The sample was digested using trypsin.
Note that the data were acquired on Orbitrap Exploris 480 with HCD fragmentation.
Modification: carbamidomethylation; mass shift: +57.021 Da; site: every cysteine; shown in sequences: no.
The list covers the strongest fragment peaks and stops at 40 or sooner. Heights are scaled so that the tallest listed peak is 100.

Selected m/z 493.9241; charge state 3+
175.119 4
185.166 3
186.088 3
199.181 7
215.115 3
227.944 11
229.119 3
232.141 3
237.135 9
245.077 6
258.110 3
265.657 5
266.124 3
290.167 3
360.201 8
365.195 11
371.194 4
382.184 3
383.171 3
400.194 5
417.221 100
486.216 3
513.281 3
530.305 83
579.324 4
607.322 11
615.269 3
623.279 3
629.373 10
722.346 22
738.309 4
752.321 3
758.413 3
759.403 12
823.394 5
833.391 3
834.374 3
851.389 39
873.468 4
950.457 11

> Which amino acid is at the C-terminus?
Arginine, symbol R.

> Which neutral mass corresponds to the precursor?
1478.750 Da, found by subtracting 1.00728 from the m/z and multiplying the difference by 3.

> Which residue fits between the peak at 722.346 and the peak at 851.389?
The gap is 129.043, which matches glutamate (E), residue mass 129.043.

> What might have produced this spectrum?
VHQEIDEVIGQGR
Confidence in the match: 0.99
Alternative assignments: none in contention

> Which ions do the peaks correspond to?
y_4 = 417.221 | y_5 = 530.305 | b_7 = 851.389 | b_6 = 722.346 | b_5 = 607.322 | b_3 = 365.195 | b_8 = 950.457 | y_6 = 629.373 | b_2 = 237.135 | y_3 = 360.201 | int DE = 245.077 | y_5^2 = 265.657 | a_7 = 823.394 | y_4-NH3 = 400.194 | y_1 = 175.119 | y_7-NH3^2 = 371.194 | a_5 = 579.324 | y_2 = 232.141 | y_2-NH3 = 215.115 | int QE = 258.110 | int GQ = 186.088 | y_7 = 758.413 | int QEID = 486.216 | y_5-NH3 = 513.281 | int ID = 229.119 | int HQ = 266.124

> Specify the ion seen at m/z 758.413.
The signal at m/z 758.413 corresponds to y_7, namely the last 7 residues (EVIGQGR), charge 1+.